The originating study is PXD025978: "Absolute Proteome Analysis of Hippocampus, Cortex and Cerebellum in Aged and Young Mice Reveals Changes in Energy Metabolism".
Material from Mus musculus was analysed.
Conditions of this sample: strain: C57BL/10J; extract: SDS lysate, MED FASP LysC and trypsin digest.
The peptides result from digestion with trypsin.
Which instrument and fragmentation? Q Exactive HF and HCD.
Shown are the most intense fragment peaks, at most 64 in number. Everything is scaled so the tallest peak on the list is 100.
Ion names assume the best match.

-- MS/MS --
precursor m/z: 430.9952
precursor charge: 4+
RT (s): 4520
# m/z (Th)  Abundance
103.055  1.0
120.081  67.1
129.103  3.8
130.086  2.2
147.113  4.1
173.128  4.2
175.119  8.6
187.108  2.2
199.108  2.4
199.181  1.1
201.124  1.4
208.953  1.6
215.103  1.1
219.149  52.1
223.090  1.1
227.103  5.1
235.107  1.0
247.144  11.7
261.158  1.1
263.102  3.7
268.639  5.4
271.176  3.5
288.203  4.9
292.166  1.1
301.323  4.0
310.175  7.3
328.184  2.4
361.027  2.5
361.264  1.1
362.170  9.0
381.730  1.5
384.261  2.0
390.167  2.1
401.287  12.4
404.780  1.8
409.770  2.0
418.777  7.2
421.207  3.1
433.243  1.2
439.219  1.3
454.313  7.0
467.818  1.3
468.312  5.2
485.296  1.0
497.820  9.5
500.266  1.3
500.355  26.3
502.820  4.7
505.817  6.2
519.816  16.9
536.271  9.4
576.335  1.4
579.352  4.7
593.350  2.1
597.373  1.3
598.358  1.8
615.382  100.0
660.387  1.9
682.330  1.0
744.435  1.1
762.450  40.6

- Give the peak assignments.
    120.081 imm F
  519.816 b9(2+)
  536.271 y4
  310.175 y2
  418.777 b7(2+)
  268.639 y4(2+)
  468.312 b8(2+)
  147.113 y1
  129.103 y1-18
  421.207 y3-18
  130.086 y1-17
  390.167 PEY internal
  593.350 b10(2+)
  409.770 b7-18(2+)
  439.219 y3
  292.166 y2-18

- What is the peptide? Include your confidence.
  IRRIPLSVCFPEYK (prob. 0.99)
Likely interfering peptide: VFDVIIR, 2+, precursor 431.26. Ions: y1 175.119, b2 247.144, y2 288.203, b3 362.170, y3 401.287, y4 500.355, y5 615.382, y6 762.450